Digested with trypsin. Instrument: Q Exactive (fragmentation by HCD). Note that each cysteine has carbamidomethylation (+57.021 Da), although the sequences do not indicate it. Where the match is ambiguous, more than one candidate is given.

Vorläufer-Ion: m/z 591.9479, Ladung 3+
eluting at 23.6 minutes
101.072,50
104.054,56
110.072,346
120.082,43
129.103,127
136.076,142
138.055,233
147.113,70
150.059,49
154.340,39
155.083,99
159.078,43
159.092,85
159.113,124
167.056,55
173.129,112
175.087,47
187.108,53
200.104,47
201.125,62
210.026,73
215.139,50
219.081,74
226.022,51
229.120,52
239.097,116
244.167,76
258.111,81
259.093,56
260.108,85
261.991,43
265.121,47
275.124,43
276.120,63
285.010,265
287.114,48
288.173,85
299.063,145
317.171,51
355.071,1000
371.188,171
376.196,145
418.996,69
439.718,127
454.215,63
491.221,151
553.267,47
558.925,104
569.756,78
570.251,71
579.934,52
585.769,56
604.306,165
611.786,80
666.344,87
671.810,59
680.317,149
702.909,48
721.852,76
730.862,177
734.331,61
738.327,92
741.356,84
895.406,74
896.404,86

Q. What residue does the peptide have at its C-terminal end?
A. R (arginine).

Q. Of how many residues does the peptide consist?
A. It has 16 residues.

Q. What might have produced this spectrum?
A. VSLDHTQDHHIDSGGR
Assignment confidence: 99%

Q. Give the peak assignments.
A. 101.072 Q immonium, 110.072 H immonium, 159.113 a2, 187.108 b2, 371.188 y7 2+, 376.196 y4, 439.718 y8 2+, 491.221 y5, 558.925 y15 3+, 585.769 b10 2+, 604.306 y6, 611.786 y11 2+, 671.810 y12-NH3 2+, 680.317 y12 2+, 734.331 b13-H2O 2+, 741.356 y7, 896.404 b8